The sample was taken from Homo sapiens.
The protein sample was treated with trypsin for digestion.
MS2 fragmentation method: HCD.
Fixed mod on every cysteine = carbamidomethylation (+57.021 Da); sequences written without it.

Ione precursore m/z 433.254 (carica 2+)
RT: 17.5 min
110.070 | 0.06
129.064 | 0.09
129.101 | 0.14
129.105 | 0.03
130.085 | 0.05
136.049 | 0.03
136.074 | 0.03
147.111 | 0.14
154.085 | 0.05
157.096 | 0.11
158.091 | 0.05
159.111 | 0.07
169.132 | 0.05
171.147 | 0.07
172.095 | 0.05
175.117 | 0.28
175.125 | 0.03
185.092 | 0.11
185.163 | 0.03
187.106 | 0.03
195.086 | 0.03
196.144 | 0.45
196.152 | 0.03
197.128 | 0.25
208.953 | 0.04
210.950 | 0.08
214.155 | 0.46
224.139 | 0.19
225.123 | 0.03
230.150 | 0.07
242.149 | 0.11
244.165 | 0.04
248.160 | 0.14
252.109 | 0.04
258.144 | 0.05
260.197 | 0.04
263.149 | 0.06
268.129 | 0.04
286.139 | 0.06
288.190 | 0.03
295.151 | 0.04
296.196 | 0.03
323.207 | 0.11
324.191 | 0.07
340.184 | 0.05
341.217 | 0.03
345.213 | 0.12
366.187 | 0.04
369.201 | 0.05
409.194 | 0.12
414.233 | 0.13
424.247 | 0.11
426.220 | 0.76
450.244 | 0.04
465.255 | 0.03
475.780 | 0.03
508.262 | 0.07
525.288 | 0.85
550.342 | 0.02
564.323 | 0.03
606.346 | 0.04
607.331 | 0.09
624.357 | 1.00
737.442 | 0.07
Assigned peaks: y1 +R (175.117) | y3 +GH (369.201) | y4 +G (426.220) | y5 +V (525.288) | y5++ (263.149) | y6 +V (624.357) | y7 +I (737.442) | b2 +QI (242.149) | b3 +V (341.217) | y1-NH3 (158.091) | y2-NH3 (295.151) | y4-NH3 (409.194) | y5-NH3 (508.262) | y6-NH3 (607.331) | b2-H2O (224.139) | b2-NH3 (225.123) | b3-H2O (323.207) | b3-NH3 (324.191) | a2 (214.155) | precursor-H2O++ (424.247) | int(VG-CO) (129.101) | int(VG) (157.096) | int(GH) (195.086) | int(GGH) (252.109) | Imm-H (110.070)
Proposed peptide: QIVVGGHR
Match probability: 0.99
Alternatives: none
Mods: none; Elemental formula: C37H64N14O10; Calculated mass: 864.4930 Da; Share of listed intensity explained: 64%; Backbone bonds with an ion: 6 of 7; Protein match: Protein GREB1 (GREB1, Q4ZG55); Location: 1768-1775; Protein's organism: Homo sapiens